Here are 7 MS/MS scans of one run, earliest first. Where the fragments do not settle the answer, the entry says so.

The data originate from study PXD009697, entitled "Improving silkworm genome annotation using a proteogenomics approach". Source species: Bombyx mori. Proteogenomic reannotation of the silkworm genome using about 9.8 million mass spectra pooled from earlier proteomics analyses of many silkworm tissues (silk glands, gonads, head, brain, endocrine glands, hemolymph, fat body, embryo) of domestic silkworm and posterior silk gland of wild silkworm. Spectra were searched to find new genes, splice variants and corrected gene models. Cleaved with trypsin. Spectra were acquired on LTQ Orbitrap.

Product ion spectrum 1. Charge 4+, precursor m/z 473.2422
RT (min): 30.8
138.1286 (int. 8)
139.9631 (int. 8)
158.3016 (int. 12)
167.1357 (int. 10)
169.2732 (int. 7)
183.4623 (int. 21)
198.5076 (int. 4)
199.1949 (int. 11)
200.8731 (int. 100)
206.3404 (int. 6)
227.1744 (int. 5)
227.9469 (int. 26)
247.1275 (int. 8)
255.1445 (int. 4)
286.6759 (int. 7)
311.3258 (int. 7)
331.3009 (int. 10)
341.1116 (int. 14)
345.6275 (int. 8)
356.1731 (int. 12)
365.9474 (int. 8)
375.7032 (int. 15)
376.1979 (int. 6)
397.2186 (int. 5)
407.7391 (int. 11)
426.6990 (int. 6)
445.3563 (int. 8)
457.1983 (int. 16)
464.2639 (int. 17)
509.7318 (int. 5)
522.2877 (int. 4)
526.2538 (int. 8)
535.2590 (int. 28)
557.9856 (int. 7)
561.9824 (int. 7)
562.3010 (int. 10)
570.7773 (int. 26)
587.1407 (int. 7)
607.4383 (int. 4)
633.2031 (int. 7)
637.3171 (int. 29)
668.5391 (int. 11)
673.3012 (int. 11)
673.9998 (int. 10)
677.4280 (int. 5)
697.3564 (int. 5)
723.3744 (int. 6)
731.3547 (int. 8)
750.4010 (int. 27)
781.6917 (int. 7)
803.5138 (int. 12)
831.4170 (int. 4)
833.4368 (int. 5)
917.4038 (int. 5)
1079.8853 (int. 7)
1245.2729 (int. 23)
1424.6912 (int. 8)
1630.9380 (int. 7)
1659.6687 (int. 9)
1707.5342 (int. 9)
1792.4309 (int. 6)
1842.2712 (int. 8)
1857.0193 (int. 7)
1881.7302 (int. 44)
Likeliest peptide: TEIEEAKPNGALDEVFK (high, 90%)
Cleavages seen: 5 of 16 | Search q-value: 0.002
Identified fragments: y4 = 522.2877 | y5 +D = 637.3171 | y6 +L = 750.4010 | y6^2+ = 375.7032 | b6 = 673.3012 | b10^2+ = 535.2590 | b11^2+ +A = 570.7773 | b10-H2O^2+ = 526.2538

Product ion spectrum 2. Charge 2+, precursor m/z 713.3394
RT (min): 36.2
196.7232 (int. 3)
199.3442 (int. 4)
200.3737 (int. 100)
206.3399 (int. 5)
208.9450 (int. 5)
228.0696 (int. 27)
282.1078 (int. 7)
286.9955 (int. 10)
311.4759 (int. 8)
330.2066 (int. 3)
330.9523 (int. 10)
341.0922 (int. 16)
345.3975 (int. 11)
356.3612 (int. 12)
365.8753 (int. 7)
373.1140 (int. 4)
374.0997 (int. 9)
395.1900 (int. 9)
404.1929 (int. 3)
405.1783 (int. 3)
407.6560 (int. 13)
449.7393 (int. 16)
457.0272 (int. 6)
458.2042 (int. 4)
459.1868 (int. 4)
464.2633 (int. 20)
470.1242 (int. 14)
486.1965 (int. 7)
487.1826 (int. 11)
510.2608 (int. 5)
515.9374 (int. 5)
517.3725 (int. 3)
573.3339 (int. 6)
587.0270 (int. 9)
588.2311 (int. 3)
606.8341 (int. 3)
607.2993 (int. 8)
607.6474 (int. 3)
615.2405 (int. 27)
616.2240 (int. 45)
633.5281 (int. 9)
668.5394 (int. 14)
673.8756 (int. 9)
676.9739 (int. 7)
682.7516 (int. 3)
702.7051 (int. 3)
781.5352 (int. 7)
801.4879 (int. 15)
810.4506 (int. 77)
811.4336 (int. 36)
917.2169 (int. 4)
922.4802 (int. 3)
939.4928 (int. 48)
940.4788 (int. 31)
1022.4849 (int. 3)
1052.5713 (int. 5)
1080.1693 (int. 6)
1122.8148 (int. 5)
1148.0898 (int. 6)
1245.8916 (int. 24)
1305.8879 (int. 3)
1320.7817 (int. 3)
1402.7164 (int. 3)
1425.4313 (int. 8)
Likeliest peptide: N[+0.9840]PC[+58.0055]IQPPLVC[+58.0055]PK (moderate, 65%)
Identified fragments: y3 +C[+58.0055]PK = 405.1783 | y7 = 811.4336 | y8 +Q = 939.4928 | y9 +I = 1052.5713 | y10^2+ +C[+58.0055] = 607.2993 | b3 +N[+0.9840]PC[+58.0055] = 374.0997 | b4 +I = 487.1826 | b5 +Q = 615.2405 | a4 = 459.1868

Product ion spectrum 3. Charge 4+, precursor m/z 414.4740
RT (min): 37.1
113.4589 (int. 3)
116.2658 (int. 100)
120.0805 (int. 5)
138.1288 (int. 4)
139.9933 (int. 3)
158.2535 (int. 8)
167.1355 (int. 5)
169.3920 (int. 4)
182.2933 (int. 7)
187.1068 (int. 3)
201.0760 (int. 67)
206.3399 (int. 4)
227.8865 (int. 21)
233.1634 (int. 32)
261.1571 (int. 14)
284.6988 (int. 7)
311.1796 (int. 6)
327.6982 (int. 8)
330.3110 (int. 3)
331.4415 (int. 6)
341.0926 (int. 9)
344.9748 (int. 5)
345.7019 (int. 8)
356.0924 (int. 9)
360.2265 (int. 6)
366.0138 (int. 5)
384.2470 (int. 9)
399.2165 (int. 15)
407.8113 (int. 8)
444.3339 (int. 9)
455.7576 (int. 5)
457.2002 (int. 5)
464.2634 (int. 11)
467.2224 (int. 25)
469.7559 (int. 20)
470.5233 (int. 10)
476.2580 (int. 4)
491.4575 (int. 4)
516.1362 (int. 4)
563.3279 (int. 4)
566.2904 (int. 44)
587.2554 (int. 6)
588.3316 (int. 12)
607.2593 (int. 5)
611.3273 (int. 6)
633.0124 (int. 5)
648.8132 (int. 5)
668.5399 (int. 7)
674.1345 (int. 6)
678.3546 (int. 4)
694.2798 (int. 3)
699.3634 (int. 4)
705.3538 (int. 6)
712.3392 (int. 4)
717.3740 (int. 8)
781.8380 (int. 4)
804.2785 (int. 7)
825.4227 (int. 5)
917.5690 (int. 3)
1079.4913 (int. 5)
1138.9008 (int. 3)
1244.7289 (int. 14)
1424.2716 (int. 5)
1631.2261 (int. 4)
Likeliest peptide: N(deam)IAHGALFLQ(deam)DNLVK (moderate, 70%)
Identified fragments: y5 = 588.3316 | y6 +Q(deam) = 717.3740 | y13^3+ = 476.2580 | b7 = 678.3546 | b8 +F = 825.4227 | b9^2+ +L = 469.7559 | b12^2+ +Q(deam)DN = 648.8132 | b13^2+ +L = 705.3538 | y6-H2O = 699.3634 | immonium F = 120.0805

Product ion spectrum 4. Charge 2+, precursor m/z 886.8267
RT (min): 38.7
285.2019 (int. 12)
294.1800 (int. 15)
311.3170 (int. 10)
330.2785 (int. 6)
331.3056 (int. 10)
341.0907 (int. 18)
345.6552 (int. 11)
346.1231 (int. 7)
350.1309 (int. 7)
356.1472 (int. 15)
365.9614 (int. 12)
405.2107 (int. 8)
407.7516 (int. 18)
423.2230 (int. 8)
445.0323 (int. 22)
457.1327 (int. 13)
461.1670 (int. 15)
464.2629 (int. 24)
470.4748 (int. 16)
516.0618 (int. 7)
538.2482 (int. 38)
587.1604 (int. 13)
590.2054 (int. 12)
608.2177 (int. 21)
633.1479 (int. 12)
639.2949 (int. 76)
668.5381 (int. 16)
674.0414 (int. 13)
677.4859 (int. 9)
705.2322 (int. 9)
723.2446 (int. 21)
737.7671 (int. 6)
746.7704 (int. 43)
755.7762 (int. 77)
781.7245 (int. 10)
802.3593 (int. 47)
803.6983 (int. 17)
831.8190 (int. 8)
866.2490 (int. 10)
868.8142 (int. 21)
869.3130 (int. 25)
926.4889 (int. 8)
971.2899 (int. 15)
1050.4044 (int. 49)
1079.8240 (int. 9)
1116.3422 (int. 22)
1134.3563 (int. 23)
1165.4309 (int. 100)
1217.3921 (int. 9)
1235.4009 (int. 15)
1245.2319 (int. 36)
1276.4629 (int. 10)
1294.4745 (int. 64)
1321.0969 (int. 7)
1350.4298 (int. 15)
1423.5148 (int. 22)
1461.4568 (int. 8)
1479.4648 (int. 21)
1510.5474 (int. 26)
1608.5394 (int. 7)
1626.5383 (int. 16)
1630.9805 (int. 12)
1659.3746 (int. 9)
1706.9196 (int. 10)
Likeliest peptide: DFSEEDC[+58.0055]SYTDQ[+0.9840]FK (high, 90%)
Identified fragments: y2 +FK = 294.1800 | y3 +Q[+0.9840] = 423.2230 | y4 +D = 538.2482 | y5 +T = 639.2949 | y6 +Y = 802.3593 | y8 +C[+58.0055]S = 1050.4044 | y9 +D = 1165.4309 | y10 +E = 1294.4745 | y11 +E = 1423.5148 | y12 +S = 1510.5474 | y12^2+ = 755.7762 | b3 +DFS = 350.1309 | b5 +EE = 608.2177 | b6 +D = 723.2446 | b8 +C[+58.0055]S = 971.2899 | b9 +Y = 1134.3563 | b10 +T = 1235.4009 | b11 +D = 1350.4298 | b12 +Q[+0.9840] = 1479.4648 | b13 +F = 1626.5383 | y3-H2O = 405.2107 | y10-H2O = 1276.4629 | y12-H2O^2+ = 746.7704 | b4-H2O = 461.1670 | b5-H2O = 590.2054 | b6-H2O = 705.2322 | b7-H2O = 866.2490 | b9-H2O = 1116.3422 | b10-H2O = 1217.3921 | b12-H2O = 1461.4568 | b13-H2O = 1608.5394 | internal-SEE = 346.1231

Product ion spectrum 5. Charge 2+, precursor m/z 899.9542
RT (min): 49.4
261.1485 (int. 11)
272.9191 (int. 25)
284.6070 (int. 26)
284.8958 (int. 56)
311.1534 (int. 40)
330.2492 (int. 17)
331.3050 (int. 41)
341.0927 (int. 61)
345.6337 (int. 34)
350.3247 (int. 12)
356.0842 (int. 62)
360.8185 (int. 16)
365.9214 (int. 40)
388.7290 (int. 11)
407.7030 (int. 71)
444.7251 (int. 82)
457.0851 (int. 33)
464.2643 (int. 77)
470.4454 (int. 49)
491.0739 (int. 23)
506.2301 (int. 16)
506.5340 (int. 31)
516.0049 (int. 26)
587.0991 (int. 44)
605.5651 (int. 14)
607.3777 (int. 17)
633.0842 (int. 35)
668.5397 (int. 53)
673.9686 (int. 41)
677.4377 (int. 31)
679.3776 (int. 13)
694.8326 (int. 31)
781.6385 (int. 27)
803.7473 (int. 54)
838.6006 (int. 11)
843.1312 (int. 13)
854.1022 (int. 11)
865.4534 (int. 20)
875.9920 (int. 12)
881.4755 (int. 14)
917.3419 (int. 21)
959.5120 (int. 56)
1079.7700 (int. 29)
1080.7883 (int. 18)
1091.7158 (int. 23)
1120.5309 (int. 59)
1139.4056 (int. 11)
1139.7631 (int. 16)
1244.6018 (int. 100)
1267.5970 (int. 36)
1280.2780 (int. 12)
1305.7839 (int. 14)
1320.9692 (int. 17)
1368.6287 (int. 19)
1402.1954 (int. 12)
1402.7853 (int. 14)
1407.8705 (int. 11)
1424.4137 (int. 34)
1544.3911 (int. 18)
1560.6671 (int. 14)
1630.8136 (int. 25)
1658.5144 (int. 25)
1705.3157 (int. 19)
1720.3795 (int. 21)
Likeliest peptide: LGFLTFC[+58.0055]PTN[+0.9840]LGTTVR (moderate, 70%)
Identified fragments: y9 = 959.5120 | y10 +C[+58.0055] = 1120.5309 | y11 +F = 1267.5970 | y12 +T = 1368.6287 | b6 = 679.3776

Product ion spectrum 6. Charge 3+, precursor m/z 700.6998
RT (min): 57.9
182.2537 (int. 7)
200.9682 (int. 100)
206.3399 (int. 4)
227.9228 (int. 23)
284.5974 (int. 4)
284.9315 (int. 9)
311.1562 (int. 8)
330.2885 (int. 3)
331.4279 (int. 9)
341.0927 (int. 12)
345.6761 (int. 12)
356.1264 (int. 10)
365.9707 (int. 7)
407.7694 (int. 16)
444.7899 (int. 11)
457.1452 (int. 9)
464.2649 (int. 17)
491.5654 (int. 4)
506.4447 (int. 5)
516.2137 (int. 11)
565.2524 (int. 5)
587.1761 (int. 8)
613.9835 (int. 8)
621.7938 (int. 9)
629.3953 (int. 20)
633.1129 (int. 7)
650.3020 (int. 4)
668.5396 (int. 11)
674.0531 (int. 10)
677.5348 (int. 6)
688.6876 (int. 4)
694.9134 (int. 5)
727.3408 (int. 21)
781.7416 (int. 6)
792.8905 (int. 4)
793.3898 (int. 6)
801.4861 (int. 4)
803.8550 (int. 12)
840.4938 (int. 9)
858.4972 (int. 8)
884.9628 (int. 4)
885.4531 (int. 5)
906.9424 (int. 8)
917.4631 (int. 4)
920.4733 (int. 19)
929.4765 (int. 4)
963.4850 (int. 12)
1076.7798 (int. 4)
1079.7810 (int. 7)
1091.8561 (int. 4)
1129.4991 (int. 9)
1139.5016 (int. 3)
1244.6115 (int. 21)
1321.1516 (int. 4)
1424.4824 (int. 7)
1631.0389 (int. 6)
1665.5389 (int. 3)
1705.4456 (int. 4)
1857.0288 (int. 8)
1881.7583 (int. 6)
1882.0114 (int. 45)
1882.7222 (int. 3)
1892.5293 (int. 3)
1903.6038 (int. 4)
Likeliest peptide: LEAN(deam)GGTN(deam)IDAALGTAIDLIR (moderate, 70%)
Identified fragments: y5 = 629.3953 | y7 +TA = 801.4861 | y8 +G = 858.4972 | y19^2+ = 929.4765 | b12 = 1129.4991 | y8-H2O = 840.4938 | y18-H2O^2+ = 884.9628 | y18-NH3^2+ = 885.4531 | y19-H2O^2+ = 920.4733

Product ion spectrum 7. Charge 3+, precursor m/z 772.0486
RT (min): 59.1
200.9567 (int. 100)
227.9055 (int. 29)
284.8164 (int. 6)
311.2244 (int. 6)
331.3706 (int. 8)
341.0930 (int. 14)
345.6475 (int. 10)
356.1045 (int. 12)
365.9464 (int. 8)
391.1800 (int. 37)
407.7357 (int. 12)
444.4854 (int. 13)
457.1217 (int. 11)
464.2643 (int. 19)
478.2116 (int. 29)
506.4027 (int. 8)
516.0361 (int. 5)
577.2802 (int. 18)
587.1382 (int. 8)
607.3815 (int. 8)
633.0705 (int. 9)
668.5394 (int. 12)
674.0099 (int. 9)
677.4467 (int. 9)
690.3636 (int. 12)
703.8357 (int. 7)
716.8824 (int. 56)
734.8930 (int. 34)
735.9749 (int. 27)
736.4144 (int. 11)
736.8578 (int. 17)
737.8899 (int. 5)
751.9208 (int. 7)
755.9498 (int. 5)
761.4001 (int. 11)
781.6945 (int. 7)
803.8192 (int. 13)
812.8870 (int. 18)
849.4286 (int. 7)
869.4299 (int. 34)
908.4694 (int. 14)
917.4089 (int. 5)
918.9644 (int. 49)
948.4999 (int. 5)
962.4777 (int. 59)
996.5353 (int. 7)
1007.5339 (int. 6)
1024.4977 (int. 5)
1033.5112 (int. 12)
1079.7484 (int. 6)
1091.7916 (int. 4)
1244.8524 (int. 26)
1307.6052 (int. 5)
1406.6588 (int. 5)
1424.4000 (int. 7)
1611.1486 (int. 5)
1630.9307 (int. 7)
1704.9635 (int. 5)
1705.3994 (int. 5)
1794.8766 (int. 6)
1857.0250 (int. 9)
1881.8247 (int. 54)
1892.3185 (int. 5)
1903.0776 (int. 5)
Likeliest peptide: TFLSTAQ(deam)VVDDQ(deam)VFAIVSDEK (high, 90%)
Cleavages seen: 10 of 20 | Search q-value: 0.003
Identified fragments: y3 +DEK = 391.1800 | y4 +S = 478.2116 | y5 +V = 577.2802 | y6 +I = 690.3636 | y7 +A = 761.4001 | y8 +F = 908.4694 | y9 +V = 1007.5339 | y19^2+ = 1033.5112 | b8 = 849.4286 | b9 +V = 948.4999 | b12 +DDQ(deam) = 1307.6052 | b13 +V = 1406.6588 | y19-H2O^2+ = 1024.4977